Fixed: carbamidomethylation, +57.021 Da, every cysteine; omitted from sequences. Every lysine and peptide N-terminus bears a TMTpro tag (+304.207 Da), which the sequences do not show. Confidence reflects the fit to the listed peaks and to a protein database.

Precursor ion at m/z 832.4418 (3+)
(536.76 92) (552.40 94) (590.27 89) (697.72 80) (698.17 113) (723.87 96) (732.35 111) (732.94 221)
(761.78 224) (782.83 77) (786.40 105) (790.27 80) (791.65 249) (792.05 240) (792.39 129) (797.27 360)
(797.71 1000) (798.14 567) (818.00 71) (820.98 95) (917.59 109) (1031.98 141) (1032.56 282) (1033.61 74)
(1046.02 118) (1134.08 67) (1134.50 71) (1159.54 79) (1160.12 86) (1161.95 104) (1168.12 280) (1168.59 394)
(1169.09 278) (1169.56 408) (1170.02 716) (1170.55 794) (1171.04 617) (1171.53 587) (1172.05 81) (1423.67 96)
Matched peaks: none
Potential peptides: unidentified
Neutral mass: 2494.304 Da

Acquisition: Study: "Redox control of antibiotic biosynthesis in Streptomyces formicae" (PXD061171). The sample originates from Streptomyces formicae. Experimental condition: material: whole-cell biomass; medium: SFM agar; time: 5 days growth. The digest was prepared with trypsin. Spectra from Orbitrap Eclipse, fragmentation method CID. Fragment tolerance: 0.5 m/z.